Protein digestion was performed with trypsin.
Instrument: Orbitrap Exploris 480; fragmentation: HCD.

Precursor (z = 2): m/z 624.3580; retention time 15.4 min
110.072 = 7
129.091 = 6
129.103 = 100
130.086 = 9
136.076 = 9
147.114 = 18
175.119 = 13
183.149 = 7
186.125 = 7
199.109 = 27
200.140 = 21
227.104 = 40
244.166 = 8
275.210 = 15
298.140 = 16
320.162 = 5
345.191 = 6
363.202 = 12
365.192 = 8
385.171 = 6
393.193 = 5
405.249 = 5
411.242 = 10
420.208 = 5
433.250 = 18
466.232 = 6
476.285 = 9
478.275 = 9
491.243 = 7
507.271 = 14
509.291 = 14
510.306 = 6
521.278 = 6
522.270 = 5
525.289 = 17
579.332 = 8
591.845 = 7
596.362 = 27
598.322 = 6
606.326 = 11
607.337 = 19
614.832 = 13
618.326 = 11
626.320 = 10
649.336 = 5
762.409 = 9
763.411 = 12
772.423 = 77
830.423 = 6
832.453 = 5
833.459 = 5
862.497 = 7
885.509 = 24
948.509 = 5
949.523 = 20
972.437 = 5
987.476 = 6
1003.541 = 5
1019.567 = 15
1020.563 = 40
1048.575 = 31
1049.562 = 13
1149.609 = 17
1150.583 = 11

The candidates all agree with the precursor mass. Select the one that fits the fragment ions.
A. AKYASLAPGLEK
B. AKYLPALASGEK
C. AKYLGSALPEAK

Choice B, AKYLPALASGEK.

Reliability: secure
Annotation: y(1)-H2O (129.103) | y(1)-NH3 (130.086) | Y immonium (136.076) | y(1) (147.114) | b(2) (200.140) | b(3)-H2O (345.191) | b(3) (363.202) | int(KYL) (405.249) | y(4) (420.208) | b(4) (476.285) | b(10)-NH3²⁺ (478.275) | y(5) (491.243) | y(8) (772.423) | y(9) (885.509) | y(10) (1048.575)